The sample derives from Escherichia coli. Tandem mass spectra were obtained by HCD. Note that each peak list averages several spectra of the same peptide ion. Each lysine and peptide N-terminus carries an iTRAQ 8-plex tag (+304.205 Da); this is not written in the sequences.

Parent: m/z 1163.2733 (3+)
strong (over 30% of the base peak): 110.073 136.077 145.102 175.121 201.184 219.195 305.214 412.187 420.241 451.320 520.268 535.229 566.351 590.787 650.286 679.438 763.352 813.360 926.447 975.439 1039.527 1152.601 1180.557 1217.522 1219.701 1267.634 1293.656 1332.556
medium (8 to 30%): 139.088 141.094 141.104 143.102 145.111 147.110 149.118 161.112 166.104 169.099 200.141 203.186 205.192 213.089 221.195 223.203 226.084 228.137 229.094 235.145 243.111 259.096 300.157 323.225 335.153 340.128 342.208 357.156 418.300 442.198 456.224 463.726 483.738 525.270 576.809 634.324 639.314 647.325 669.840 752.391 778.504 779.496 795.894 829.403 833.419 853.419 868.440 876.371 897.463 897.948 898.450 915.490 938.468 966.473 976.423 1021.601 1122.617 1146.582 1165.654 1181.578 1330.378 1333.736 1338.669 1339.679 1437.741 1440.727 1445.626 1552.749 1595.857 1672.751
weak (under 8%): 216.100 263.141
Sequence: N(deam)DDYLILDAVNNQVYVNPTNEVIDK
Confidence: 0.99
Elemental formula: C140[13C]14H243N37[15N]2O52 | Monoisotopic mass: 3486.7980 Da | Share of listed intensity explained: 40% | Backbone bonds with an ion: 18 of 24 | Order not fixed by the main ion series: N11-V14, Y15-V16, N20-E21
Ion assignments: {"y1": 451.320, "y2": 566.351, "y3": 679.438, "y4": 778.504, "y6": 1021.601, "y7": 1122.617, "y8": 1219.701, "y9": 1333.736, "y11": 1595.857, "b1": 420.241, "b3": 650.286, "b4": 813.360, "b5": 926.447, "b6": 1039.527, "b7": 1152.601, "b8": 1267.634, "b9": 1338.669, "b10": 1437.741, "a5": 898.450, "internal LDA": 300.157, "internal ILD": 342.208, "internal NNQ": 357.156, "internal PTNE": 442.198, "internal VNNQ": 456.224, "immonium Y": 136.077, "cleaved tag": 305.214, "y4 isotope": 779.496, "b9 isotope": 1339.679}